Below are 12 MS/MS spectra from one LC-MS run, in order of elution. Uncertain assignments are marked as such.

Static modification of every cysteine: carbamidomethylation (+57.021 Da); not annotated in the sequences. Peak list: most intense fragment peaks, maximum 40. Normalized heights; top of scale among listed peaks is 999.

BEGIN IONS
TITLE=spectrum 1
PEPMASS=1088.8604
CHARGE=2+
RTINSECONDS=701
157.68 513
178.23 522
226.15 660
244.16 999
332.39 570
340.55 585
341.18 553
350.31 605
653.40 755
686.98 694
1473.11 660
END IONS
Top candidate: AM(+15.99)GDEDS(+79.97)GDS(+79.97)DTS(+79.97)PKPSPK
Reliability: long shot
Alternatives: AM(+15.99)GDEDSGDS(+79.97)DT(+79.97)S(+79.97)PKPSPK (long shot); AM(+15.99)GDEDSGDS(+79.97)DTS(+79.97)PKPS(+79.97)PK (long shot); AM(+15.99)GDEDS(+79.97)GDSDT(+79.97)S(+79.97)PKPSPK (long shot)
The site of the modification is ambiguous.
Fragment ions, taking the likeliest candidate:
| m/z | ion |
|---|---|
| 226.15 | y2-H2O |
| 244.16 | y2 |
| 653.40 | y6 |

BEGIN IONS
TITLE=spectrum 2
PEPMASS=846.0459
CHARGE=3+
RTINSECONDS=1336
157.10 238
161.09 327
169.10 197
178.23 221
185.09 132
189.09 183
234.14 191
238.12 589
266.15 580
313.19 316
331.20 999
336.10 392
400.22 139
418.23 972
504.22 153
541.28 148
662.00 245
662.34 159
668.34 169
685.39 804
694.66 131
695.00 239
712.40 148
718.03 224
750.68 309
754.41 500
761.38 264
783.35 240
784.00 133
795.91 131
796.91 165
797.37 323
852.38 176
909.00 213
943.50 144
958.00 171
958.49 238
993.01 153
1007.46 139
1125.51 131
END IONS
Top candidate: STPAS(+79.97)PVQS(+79.97)PSKAGTKS(+79.97)PAVSPSK
Reliability: likely
Fragment ions:
| m/z | ion |
|---|---|
| 157.10 | y3-H2O++ |
| 161.09 | a2 |
| 169.10 | internal-PA |
| 185.09 | internal-PS |
| 189.09 | b2 |
| 234.14 | y2 |
| 313.19 | y3-H2O |
| 331.20 | y3 |
| 336.10 | internal-PAS(+79.97) |
| 400.22 | y4-H2O |
| 418.23 | y4 |
| 541.28 | y10++ |
| 685.39 | y7 |
| 712.40 | y15-H3PO4++ |
| 754.41 | y8-H3PO4 |
| 761.38 | y15++ |
| 783.35 | y22+++ |
| 852.38 | y8 |
| 958.00 | y19-H3PO4++ |
| 958.49 | y19-H3PO4++ isotope |

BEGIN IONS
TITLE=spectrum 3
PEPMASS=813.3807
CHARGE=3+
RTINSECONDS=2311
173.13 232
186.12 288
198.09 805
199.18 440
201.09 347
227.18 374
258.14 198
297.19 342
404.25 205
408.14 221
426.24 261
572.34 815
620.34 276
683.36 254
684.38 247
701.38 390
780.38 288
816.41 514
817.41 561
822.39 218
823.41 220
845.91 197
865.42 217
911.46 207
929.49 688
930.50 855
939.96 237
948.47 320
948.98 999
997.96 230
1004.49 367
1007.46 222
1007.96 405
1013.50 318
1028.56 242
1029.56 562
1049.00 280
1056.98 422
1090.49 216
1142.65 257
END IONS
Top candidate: ILVS(+79.97)SSRPQSPDHMSDASISSR at M+1
Reliability: long shot
Alternatives: ILVSS(+79.97)SRPQSPDHMSDASISSR at M+1 (long shot); ILVSSSRPQS(+79.97)PDHMSDASISSR at M+1 (long shot); ILVSSS(+79.97)RPQSPDHMSDASISSR at M+1 (long shot)
The site of the modification is ambiguous.
Fragment ions, taking the likeliest candidate:
| m/z | ion |
|---|---|
| 199.18 | a2 |
| 227.18 | b2 |
| 620.34 | y6 |
| 780.38 | prec-H3PO4+++ |
| 822.39 | y8 |
| 823.41 | b7 |
| 1007.46 | y19-H3PO4++ |
| 1007.96 | y19-H3PO4++ isotope |
| 1056.98 | y20-H3PO4++ |
| 1090.49 | y10 |

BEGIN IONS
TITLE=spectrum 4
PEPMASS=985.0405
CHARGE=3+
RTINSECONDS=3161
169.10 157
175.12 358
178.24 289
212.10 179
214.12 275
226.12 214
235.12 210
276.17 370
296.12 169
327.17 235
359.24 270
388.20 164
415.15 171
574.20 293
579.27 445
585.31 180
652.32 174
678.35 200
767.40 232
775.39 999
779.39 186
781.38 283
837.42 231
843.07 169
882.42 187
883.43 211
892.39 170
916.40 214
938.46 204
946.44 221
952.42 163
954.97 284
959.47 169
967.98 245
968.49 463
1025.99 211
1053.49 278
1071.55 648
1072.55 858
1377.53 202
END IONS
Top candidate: EIEDLS(+79.97)QSQS(+79.97)PES(+79.97)ETDYPVSTDTR
Reliability: long shot
Alternatives: EIEDLS(+79.97)QSQS(+79.97)PESET(+79.97)DYPVSTDTR (long shot); EIEDLS(+79.97)QS(+79.97)QS(+79.97)PESETDYPVSTDTR (long shot); EIEDLSQSQS(+79.97)PES(+79.97)ET(+79.97)DYPVSTDTR (long shot)
The site of the modification is ambiguous.
Fragment ions, taking the likeliest candidate:
| m/z | ion |
|---|---|
| 175.12 | y1 |
| 276.17 | y2 |
| 388.20 | y7++ |
| 579.27 | y5 |
| 678.35 | y6 |
| 775.39 | y7 |
| 938.46 | y8 |
| 1053.49 | y9 |

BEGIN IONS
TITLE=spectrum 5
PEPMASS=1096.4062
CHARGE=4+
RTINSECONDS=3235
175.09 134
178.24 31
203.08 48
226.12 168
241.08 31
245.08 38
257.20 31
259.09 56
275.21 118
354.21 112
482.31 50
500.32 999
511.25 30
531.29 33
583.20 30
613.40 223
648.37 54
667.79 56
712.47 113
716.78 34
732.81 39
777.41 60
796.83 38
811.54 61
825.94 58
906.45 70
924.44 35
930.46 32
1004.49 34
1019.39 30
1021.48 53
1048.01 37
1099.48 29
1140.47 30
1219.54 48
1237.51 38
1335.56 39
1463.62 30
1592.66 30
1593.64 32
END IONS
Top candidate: MAPPPKEVEEDS(+79.97)EDEEMS(+79.97)EDEDDS(+79.97)S(+79.97)GEEEVVIPQKK
Reliability: toss-up
Fragment ions:
| m/z | ion |
|---|---|
| 175.09 | a2 |
| 203.08 | b2 |
| 226.12 | internal-PQ |
| 241.08 | internal-EE-H2O |
| 245.08 | internal-ED |
| 257.20 | y2-H2O |
| 259.09 | internal-EE |
| 275.21 | y2 |
| 354.21 | internal-PQK |
| 482.31 | y4-H2O |
| 500.32 | y4 |
| 613.40 | y5 |
| 648.37 | internal-PPPKEV |
| 712.47 | y6 |
| 811.54 | y7 |

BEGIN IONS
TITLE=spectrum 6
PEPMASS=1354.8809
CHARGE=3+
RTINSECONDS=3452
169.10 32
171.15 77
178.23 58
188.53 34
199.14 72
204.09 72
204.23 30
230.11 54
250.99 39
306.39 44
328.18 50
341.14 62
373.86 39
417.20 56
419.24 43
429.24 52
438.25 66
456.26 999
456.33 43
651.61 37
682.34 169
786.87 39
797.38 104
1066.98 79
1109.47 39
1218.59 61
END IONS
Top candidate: VVETQWDVSSAAS(+79.97)PES(+79.97)PEECARPEEPAS(+79.97)PEDPPSR
Reliability: long shot
Alternatives: VVETQWDVS(+79.97)SAAS(+79.97)PESPEECARPEEPAS(+79.97)PEDPPSR (long shot); VVETQWDVSS(+79.97)AAS(+79.97)PESPEECARPEEPAS(+79.97)PEDPPSR (long shot); VVETQWDVS(+79.97)SAASPES(+79.97)PEECARPEEPAS(+79.97)PEDPPSR (long shot)
The site of the modification is ambiguous.
Fragment ions, taking the likeliest candidate:
| m/z | ion |
|---|---|
| 169.10 | internal-PA |
| 171.15 | a2 |
| 199.14 | b2 |
| 230.11 | internal-TQ |
| 328.18 | b3 |
| 429.24 | b4 |
| 438.25 | y4-H2O |
| 456.26 | y4 |
| 797.38 | y7 |

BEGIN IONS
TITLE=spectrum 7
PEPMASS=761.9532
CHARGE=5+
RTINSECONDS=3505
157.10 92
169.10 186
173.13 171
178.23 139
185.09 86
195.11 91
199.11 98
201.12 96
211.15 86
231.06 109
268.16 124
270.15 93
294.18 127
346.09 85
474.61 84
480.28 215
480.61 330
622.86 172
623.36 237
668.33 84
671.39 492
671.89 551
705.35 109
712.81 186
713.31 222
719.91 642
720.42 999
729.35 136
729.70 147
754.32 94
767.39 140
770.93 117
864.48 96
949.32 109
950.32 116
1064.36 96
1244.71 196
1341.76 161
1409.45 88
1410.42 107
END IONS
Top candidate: TVSET(+79.97)PAVPPVSEDEDDDDDATPPPVIAPRPEHTK at M+2
Reliability: long shot
Alternatives: TVS(+79.97)ETPAVPPVSEDEDDDDDATPPPVIAPRPEHTK at M+2 (long shot)
The site of the modification is ambiguous.
Fragment ions, taking the likeliest candidate:
| m/z | ion |
|---|---|
| 173.13 | a2 |
| 201.12 | b2 |
| 268.16 | internal-PAV |
| 270.15 | b3-H2O |
| 294.18 | internal-VPP |
| 346.09 | internal-DDD |
| 480.28 | y13+++ |
| 480.61 | y13+++ isotope |
| 622.86 | y11++ |
| 623.36 | y11++ isotope |
| 668.33 | b7-H3PO4 |
| 671.39 | y12++ |
| 671.89 | y12++ isotope |
| 719.91 | y13++ |
| 720.42 | y13++ isotope |
| 729.35 | y20+++ |
| 767.39 | b8-H3PO4 |
| 1244.71 | y11 |
| 1341.76 | y12 |

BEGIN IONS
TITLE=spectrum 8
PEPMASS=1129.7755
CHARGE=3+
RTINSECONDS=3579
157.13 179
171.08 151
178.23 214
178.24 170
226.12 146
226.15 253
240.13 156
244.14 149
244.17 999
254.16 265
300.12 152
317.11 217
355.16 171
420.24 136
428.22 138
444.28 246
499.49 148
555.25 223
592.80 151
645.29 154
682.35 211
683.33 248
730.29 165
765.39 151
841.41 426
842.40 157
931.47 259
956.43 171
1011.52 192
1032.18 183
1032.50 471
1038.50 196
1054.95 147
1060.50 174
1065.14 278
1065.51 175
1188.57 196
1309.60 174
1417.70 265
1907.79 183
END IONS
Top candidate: unassigned

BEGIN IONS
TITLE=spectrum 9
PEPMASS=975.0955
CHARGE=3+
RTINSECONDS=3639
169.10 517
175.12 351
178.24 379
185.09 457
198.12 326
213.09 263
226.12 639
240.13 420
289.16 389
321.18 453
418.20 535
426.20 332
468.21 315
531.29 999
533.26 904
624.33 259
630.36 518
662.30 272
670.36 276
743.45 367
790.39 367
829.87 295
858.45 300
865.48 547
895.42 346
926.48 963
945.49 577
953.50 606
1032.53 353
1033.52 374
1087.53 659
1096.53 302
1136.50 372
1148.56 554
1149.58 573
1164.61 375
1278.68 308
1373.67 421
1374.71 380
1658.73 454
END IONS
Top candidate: LTGPSSVGPGPTDPDS(+79.97)DDDSSDLVIENR at M+1
Reliability: likely
Fragment ions:
| m/z | ion |
|---|---|
| 175.12 | y1 |
| 289.16 | y2 |
| 418.20 | y3 |
| 468.21 | internal-PGPTD |
| 531.29 | y4 |
| 624.33 | b7-H2O |
| 630.36 | y5 |
| 743.45 | y6 |
| 829.87 | y15-H3PO4++ |
| 945.49 | y8 |
| 1032.53 | y9 |
| 1033.52 | b12-H2O |
| 1148.56 | b13-H2O |
| 1658.73 | y15-H3PO4 |

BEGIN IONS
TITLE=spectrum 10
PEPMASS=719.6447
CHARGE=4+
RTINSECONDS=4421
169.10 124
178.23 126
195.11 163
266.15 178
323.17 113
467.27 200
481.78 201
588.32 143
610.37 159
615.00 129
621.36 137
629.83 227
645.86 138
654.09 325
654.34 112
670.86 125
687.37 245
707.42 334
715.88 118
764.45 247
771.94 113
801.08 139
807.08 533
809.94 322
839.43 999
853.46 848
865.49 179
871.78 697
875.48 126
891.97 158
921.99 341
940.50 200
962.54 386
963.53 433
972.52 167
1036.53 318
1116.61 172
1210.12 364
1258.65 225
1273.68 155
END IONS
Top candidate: unidentified

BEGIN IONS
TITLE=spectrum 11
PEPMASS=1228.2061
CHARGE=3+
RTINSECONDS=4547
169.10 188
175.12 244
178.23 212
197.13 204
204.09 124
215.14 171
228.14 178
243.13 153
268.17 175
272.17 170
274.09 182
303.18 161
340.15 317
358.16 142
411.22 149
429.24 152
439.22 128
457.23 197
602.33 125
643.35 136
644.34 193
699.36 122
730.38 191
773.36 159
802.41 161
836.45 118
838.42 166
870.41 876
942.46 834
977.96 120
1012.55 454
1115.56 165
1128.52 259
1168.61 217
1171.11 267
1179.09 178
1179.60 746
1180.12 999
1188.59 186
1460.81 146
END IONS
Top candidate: GPS(+79.97)PLVTM(+15.99)TPAVPAVTPVDEESS(+79.97)DGEPDQEAVQR at M+1
Reliability: long shot
Alternatives: GPS(+79.97)PLVTM(+15.99)TPAVPAVTPVDEES(+79.97)SDGEPDQEAVQR at M+1 (long shot); GPS(+79.97)PLVTM(+15.99)TPAVPAVT(+79.97)PVDEESSDGEPDQEAVQR at M+1 (long shot); GPSPLVTM(+15.99)T(+79.97)PAVPAVTPVDEESS(+79.97)DGEPDQEAVQR at M+1 (long shot)
The site of the modification is ambiguous.
Fragment ions, taking the likeliest candidate:
| m/z | ion |
|---|---|
| 175.12 | y1 |
| 303.18 | y2 |
| 602.33 | y5 |
| 730.38 | y6 |
| 942.46 | y8 |
| 1128.52 | y10 |

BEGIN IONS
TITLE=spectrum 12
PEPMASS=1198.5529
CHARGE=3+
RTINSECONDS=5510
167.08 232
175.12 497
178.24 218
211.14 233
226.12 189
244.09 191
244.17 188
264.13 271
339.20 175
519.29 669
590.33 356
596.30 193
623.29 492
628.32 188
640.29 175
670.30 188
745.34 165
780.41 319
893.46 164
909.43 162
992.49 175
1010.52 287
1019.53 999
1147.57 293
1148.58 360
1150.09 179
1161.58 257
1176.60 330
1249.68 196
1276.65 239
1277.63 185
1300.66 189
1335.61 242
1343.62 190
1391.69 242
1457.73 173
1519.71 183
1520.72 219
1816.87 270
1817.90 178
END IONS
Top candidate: AESTS(+79.97)SISSTNSLSAATTPTVENEQPSLVWFDR at M+1
Reliability: long shot
Alternatives: AES(+79.97)TSSISSTNSLSAATTPTVENEQPSLVWFDR at M+1 (long shot); AESTSS(+79.97)ISSTNSLSAATTPTVENEQPSLVWFDR at M+1 (long shot); AEST(+79.97)SSISSTNSLSAATTPTVENEQPSLVWFDR at M+1 (long shot)
The site of the modification is ambiguous.
Fragment ions, taking the likeliest candidate:
| m/z | ion |
|---|---|
| 175.12 | y1 |
| 623.29 | y4 |
| 670.30 | internal-PTVENE |
| 745.34 | b8-H3PO4 |
| 1019.53 | y8 |
| 1147.57 | y9 |
| 1148.58 | y9 isotope |
| 1276.65 | y10 |
| 1519.71 | y12 |
| 1520.72 | y12 isotope |
| 1816.87 | y15 |

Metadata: Sample: Mus musculus. Proteolytic enzyme: trypsin. Peptides were fragmented with HCD and the spectra were recorded on Orbitrap Fusion Lumos.